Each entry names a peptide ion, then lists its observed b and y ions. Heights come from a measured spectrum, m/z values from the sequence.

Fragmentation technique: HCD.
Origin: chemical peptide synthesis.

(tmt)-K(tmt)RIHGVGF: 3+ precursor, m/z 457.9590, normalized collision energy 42
pico 166.086 intens. 999 "y1"
pico 223.108 intens. 400 "y2"
pico 294.218 intens. 140 "b1 2+"
pico 372.268 intens. 250 "b2 2+"
pico 428.810 intens. 140 "b3 2+"
pico 497.340 intens. 250 "b4 2+"
pico 516.257 intens. 50 "y5"
pico 525.850 intens. 500 "b5 2+"
pico 575.385 intens. 50 "b6 2+"
pico 587.428 intens. 50 "b1"
pico 603.895 intens. 40 "b7 2+"

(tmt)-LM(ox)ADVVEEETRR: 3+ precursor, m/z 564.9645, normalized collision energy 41
pico 166.114 intens. 43 "y2 2+"
pico 175.119 intens. 977 "y1"
pico 216.638 intens. 304 "y3 2+"
pico 281.159 intens. 195 "y4 2+"
pico 331.220 intens. 43 "y2"
pico 343.254 intens. 348 "b1"
pico 345.680 intens. 391 "y5 2+"
pico 410.201 intens. 152 "y6 2+"
pico 432.268 intens. 109 "y3"
pico 459.736 intens. 195 "y7 2+"
pico 490.290 intens. 217 "b2"
pico 509.270 intens. 999 "y8 2+"
pico 561.327 intens. 174 "b3"
pico 566.783 intens. 65 "y9 2+"
pico 602.302 intens. 304 "y10 2+"
pico 676.354 intens. 652 "b4"
pico 690.353 intens. 109 "y5"
pico 775.422 intens. 217 "b5"
pico 819.396 intens. 195 "y6"
pico 874.491 intens. 43 "b6"
pico 918.464 intens. 109 "y7"

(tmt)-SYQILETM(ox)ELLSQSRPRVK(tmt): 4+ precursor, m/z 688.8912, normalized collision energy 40
pico 317.202 intens. 80 "b1"
pico 364.753 intens. 60 "y4 2+"
pico 367.235 intens. 20 "y7 3+"
pico 376.276 intens. 170 "y1"
pico 396.245 intens. 20 "y8 3+"
pico 433.940 intens. 20 "y9 3+"
pico 442.803 intens. 20 "y5 2+"
pico 471.635 intens. 60 "y10 3+"
pico 475.344 intens. 40 "y2"
pico 480.266 intens. 220 "b2"
pico 486.319 intens. 10 "y6 2+"
pico 514.649 intens. 30 "y11 3+"
pico 550.349 intens. 40 "y7 2+"
pico 593.865 intens. 170 "y8 2+"
pico 608.324 intens. 999 "b3"
pico 650.407 intens. 200 "y9 2+"
pico 706.949 intens. 180 "y10 2+"
pico 721.408 intens. 799 "b4"
pico 728.498 intens. 70 "y4"
pico 771.470 intens. 150 "y11 2+"
pico 834.492 intens. 280 "b5"
pico 844.988 intens. 10 "y12 2+"
pico 895.511 intens. 20 "y13 2+"
pico 963.535 intens. 190 "b6"
pico 1016.575 intens. 20 "y15 2+"
pico 1064.583 intens. 50 "b7"
pico 1189.141 intens. 20 "b18 2+"

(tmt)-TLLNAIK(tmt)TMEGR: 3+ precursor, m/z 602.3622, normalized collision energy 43
pico 175.119 intens. 460 "y1"
pico 232.140 intens. 999 "y2"
pico 331.218 intens. 789 "b1"
pico 361.183 intens. 100 "y3"
pico 444.302 intens. 849 "b2"
pico 475.768 intens. 40 "y6 2+"
pico 492.223 intens. 120 "y4"
pico 532.310 intens. 40 "y7 2+"
pico 557.386 intens. 519 "b3"
pico 567.829 intens. 50 "y8 2+"
pico 593.271 intens. 220 "y5"
pico 606.908 intens. 170 "b7 2+"
pico 624.850 intens. 60 "y9 2+"
pico 657.431 intens. 110 "b8 2+"
pico 671.429 intens. 759 "b4"
pico 681.392 intens. 90 "y10 2+"
pico 722.952 intens. 20 "b9 2+"
pico 737.934 intens. 60 "y11 2+"
pico 742.466 intens. 529 "b5"
pico 787.473 intens. 40 "b10 2+"
pico 815.984 intens. 80 "b11 2+"
pico 855.550 intens. 170 "b6"
pico 950.529 intens. 110 "y6"
pico 1063.613 intens. 60 "y7"
pico 1134.650 intens. 70 "y8"
pico 1248.693 intens. 120 "y9"
pico 1361.777 intens. 60 "y10"

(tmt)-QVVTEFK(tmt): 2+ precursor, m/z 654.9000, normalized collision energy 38
pico 358.229 intens. 999 "b1"
pico 376.276 intens. 330 "y1"
pico 457.297 intens. 609 "b2"
pico 523.344 intens. 350 "y2"
pico 556.366 intens. 340 "b3"
pico 652.387 intens. 160 "y3"
pico 657.413 intens. 140 "b4"
pico 753.434 intens. 330 "y4"
pico 786.456 intens. 180 "b5"
pico 852.503 intens. 210 "y5"
pico 933.524 intens. 60 "b6"
pico 951.571 intens. 180 "y6"

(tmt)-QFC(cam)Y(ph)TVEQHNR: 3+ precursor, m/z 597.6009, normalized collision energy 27
pico 120.081 intens. 40 "imm. F"
pico 175.119 intens. 160 "y1"
pico 213.614 intens. 140 "y3 2+"
pico 277.643 intens. 200 "y4 2+"
pico 289.162 intens. 350 "y2"
pico 342.165 intens. 529 "y5 2+"
pico 358.229 intens. 90 "b1"
pico 391.699 intens. 90 "y6 2+"
pico 426.221 intens. 380 "y3"
pico 442.223 intens. 140 "y7 2+"
pico 505.297 intens. 360 "b2"
pico 554.279 intens. 599 "y4"
pico 563.737 intens. 60 "y8 2+"
pico 643.753 intens. 90 "y9 2+"
pico 665.328 intens. 460 "b3"
pico 683.322 intens. 999 "y5"
pico 717.287 intens. 60 "y10 2+"
pico 751.820 intens. 90 "b9 2+"
pico 782.390 intens. 280 "y6"
pico 808.842 intens. 60 "b10 2+"
pico 883.438 intens. 170 "y7"
pico 908.357 intens. 210 "b4"
pico 1009.405 intens. 360 "b5"
pico 1108.474 intens. 170 "b6"
pico 1126.468 intens. 60 "y8"
pico 1237.516 intens. 140 "b7"
pico 1365.575 intens. 60 "b8"

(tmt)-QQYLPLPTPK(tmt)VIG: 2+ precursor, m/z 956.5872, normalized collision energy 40
pico 358.229 intens. 649 "b1"
pico 486.287 intens. 999 "b2"
pico 645.450 intens. 40 "y4"
pico 649.351 intens. 909 "b3"
pico 742.502 intens. 639 "y5"
pico 762.435 intens. 579 "b4"
pico 812.995 intens. 60 "b10 2+"
pico 843.550 intens. 40 "y6"
pico 859.488 intens. 60 "b5"
pico 862.529 intens. 20 "b11 2+"
pico 940.603 intens. 250 "y7"
pico 972.572 intens. 110 "b6"
pico 1053.687 intens. 30 "y8"
pico 1150.740 intens. 100 "y9"
pico 1170.672 intens. 30 "b8"
pico 1263.824 intens. 10 "y10"

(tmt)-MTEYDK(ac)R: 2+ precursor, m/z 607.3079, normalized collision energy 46
pico 175.119 intens. 430 "y1"
pico 345.224 intens. 999 "y2"
pico 361.211 intens. 200 "b1"
pico 460.251 intens. 20 "y3"
pico 462.258 intens. 120 "b2"
pico 591.301 intens. 240 "b3"
pico 623.315 intens. 70 "y4"
pico 752.357 intens. 20 "y5"
pico 754.364 intens. 50 "b4"
pico 853.405 intens. 30 "y6"
pico 869.391 intens. 130 "b5"

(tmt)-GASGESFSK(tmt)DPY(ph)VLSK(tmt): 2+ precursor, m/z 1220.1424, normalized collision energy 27
pico 358.229 intens. 20 "b2"
pico 376.276 intens. 80 "y1"
pico 445.261 intens. 10 "b3"
pico 463.308 intens. 90 "y2"
pico 502.282 intens. 10 "b4"
pico 576.392 intens. 70 "y3"
pico 631.325 intens. 70 "b5"
pico 675.460 intens. 30 "y4"
pico 712.875 intens. 30 "b10 2+"
pico 718.357 intens. 30 "b6"
pico 865.425 intens. 40 "b7"
pico 904.984 intens. 40 "y11 2+"
pico 932.450 intens. 30 "b13 2+"
pico 952.457 intens. 30 "b8"
pico 969.505 intens. 10 "y12 2+"
pico 988.992 intens. 20 "b14 2+"
pico 998.016 intens. 20 "y13 2+"
pico 1015.543 intens. 999 "y6"
pico 1032.508 intens. 20 "b15 2+"
pico 1041.532 intens. 30 "y14 2+"
pico 1077.050 intens. 20 "y15 2+"
pico 1130.570 intens. 70 "y7"
pico 1309.715 intens. 70 "b9"
pico 1424.742 intens. 729 "b10"
pico 1574.859 intens. 20 "y9"
pico 1808.960 intens. 20 "y11"
pico 1863.893 intens. 10 "b13"

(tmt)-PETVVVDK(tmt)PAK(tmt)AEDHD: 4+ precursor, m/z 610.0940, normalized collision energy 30
pico 134.045 intens. 220 "y1"
pico 271.104 intens. 220 "y2"
pico 386.131 intens. 140 "y3"
pico 456.266 intens. 190 "b2"
pico 490.277 intens. 509 "y9 3+"
pico 556.283 intens. 110 "y8 2+"
pico 557.313 intens. 230 "b3"
pico 641.734 intens. 170 "b12 3+"
pico 656.382 intens. 350 "b4"
pico 663.905 intens. 210 "b8 2+"
pico 684.748 intens. 340 "b13 3+"
pico 723.091 intens. 999 "b14 3+"
pico 734.912 intens. 100 "y9 2+"
pico 755.450 intens. 140 "b5"
pico 792.425 intens. 280 "y10 2+"
pico 841.959 intens. 200 "y11 2+"
pico 891.494 intens. 110 "y12 2+"
pico 969.545 intens. 230 "b7"

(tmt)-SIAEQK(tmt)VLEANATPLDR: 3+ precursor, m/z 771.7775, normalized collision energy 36
pico 175.119 intens. 999 "y1"
pico 290.146 intens. 50 "y2"
pico 317.202 intens. 250 "b1"
pico 403.230 intens. 10 "y3"
pico 430.286 intens. 170 "b2"
pico 500.283 intens. 250 "y4"
pico 558.345 intens. 420 "b6 2+"
pico 601.330 intens. 90 "y5"
pico 607.879 intens. 460 "b7 2+"
pico 630.366 intens. 200 "b4"
pico 664.421 intens. 300 "b8 2+"
pico 672.367 intens. 80 "y6"
pico 728.942 intens. 410 "b9 2+"
pico 758.425 intens. 100 "b5"
pico 764.461 intens. 170 "b10 2+"
pico 778.454 intens. 60 "y12 2+"
pico 786.410 intens. 100 "y7"
pico 821.482 intens. 290 "b11 2+"
pico 842.483 intens. 130 "y13 2+"
pico 857.001 intens. 250 "b12 2+"
pico 907.004 intens. 70 "y14 2+"
pico 907.525 intens. 310 "b13 2+"
pico 942.523 intens. 150 "y15 2+"
pico 986.490 intens. 190 "y9"
pico 999.065 intens. 100 "y16 2+"
pico 1012.593 intens. 20 "b15 2+"
pico 1070.107 intens. 250 "b16 2+"
pico 1099.574 intens. 230 "y10"
pico 1115.682 intens. 20 "b6"
pico 1198.643 intens. 120 "y11"
pico 1214.751 intens. 20 "b7"
pico 1327.835 intens. 10 "b8"
pico 1456.878 intens. 20 "b9"
pico 1555.901 intens. 20 "y12"
pico 1641.958 intens. 10 "b11"

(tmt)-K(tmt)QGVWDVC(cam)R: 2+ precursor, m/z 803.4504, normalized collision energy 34
pico 175.119 intens. 360 "y1"
pico 335.150 intens. 90 "y2"
pico 434.218 intens. 999 "y3"
pico 436.292 intens. 120 "b4 2+"
pico 529.332 intens. 50 "b5 2+"
pico 549.245 intens. 70 "y4"
pico 586.845 intens. 689 "b6 2+"
pico 587.428 intens. 200 "b1"
pico 636.379 intens. 100 "b7 2+"
pico 715.487 intens. 110 "b2"
pico 735.324 intens. 70 "y5"
pico 772.508 intens. 90 "b3"
pico 834.393 intens. 20 "y6"
pico 871.577 intens. 140 "b4"
pico 891.414 intens. 130 "y7"
pico 1019.473 intens. 100 "y8"
pico 1057.656 intens. 60 "b5"
pico 1172.683 intens. 519 "b6"
pico 1271.751 intens. 60 "b7"

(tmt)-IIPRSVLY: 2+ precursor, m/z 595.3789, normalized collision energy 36
pico 182.081 intens. 210 "y1"
pico 295.165 intens. 230 "y2"
pico 343.254 intens. 589 "b1"
pico 355.250 intens. 330 "b4 2+"
pico 398.766 intens. 160 "b5 2+"
pico 448.300 intens. 240 "b6 2+"
pico 456.338 intens. 999 "b2"
pico 504.842 intens. 290 "b7 2+"
pico 637.367 intens. 40 "y5"
pico 734.420 intens. 480 "y6"
pico 847.504 intens. 549 "y7"
pico 895.593 intens. 50 "b6"